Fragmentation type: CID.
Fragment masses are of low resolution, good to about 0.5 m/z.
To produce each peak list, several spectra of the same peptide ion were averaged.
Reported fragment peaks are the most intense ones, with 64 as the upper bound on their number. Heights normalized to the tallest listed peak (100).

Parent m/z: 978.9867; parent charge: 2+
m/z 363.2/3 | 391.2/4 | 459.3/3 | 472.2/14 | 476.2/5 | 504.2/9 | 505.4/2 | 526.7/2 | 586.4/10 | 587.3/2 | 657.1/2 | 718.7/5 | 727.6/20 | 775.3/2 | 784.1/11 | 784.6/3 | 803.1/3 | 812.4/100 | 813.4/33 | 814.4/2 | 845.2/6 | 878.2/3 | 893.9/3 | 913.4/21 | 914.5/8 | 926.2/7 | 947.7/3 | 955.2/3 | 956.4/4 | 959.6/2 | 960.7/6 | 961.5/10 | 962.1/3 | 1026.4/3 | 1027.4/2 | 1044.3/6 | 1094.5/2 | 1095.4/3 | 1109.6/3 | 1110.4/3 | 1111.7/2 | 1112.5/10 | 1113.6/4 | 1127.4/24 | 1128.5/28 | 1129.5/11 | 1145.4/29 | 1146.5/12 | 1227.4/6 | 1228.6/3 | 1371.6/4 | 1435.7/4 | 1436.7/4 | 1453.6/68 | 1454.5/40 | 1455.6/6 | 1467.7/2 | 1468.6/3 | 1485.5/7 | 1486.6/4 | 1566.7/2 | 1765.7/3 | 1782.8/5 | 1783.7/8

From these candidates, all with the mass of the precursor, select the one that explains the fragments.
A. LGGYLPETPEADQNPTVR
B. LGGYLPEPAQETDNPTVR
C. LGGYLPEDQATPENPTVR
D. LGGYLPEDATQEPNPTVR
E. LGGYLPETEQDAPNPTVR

It is C, LGGYLPEDQATPENPTVR. Matched fragment ions of the b and y series: 14 for A, 14 for B, 19 for C, 17 for D and 14 for E.

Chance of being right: 99%
Peak assignments: a4 = 363.2 | b4 = 391.2 | y4 = 472.2 | a5 = 476.2 | b5 = 504.2 | b5 isotope = 505.4 | y5 = 586.4 | y5 isotope = 587.3 | y13++ = 727.6 | y14++ = 784.1 | y7 = 812.4 | y7 isotope = 813.4 | b8 = 845.2 | y16++ = 893.9 | y8 = 913.4 | y8 isotope = 914.5 | b9-NH3 = 956.4 | b10-H2O = 1026.4 | b10 = 1044.3 | y10-H2O = 1094.5 | y10-NH3 = 1095.4 | y10 = 1112.5 | y10 isotope = 1113.6 | b11-H2O = 1127.4 | b11-NH3 = 1128.5 | b11-NH3 isotope = 1129.5 | b11 = 1145.4 | b11 isotope = 1146.5 | y11 = 1227.4 | y11 isotope = 1228.6 | b13 = 1371.6 | y13-H2O = 1435.7 | y13-NH3 = 1436.7 | y13 = 1453.6 | y13 isotope = 1454.5 | b14-H2O = 1467.7 | b14-NH3 = 1468.6 | b14 = 1485.5 | b14 isotope = 1486.6 | y14 = 1566.7 | b17-NH3 = 1765.7 | b17 = 1782.8